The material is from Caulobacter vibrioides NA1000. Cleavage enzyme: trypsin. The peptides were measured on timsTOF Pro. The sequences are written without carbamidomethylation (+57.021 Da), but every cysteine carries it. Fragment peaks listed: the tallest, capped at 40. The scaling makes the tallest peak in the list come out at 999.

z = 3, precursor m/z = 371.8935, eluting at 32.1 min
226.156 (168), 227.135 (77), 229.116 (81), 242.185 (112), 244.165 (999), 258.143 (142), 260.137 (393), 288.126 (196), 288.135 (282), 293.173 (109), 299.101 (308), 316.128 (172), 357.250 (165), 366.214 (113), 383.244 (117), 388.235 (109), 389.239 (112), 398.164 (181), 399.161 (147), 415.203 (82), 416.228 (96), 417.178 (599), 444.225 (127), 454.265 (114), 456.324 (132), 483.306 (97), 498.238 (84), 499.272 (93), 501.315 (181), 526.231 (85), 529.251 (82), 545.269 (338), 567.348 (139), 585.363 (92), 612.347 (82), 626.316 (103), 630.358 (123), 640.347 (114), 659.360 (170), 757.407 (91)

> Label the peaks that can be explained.
244.165,y2 +PK
357.250,y3 +L
456.324,y4 +V
585.363,y5 +E
242.185,b2 +LK
226.156,y2-H2O
227.135,y2-NH3
567.348,y5-H2O
640.347,b5-H2O
366.214,precursor-NH3(3+)
416.228,int KTW
417.178,int TWE
545.269,int KTWE

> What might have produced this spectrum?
{"LKTWEVLPK": 0.99}

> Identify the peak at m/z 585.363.
mz=585.363; ion=y5; description=the last 5 residues (EVLPK), charge 1+

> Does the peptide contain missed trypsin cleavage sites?
Missed cleavage count: 1; located after K2.

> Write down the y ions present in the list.
y2, y3, y4 and y5.

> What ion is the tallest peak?
At m/z 244.165 the ion is y2, which denotes the last 2 residues (PK), charge 1+.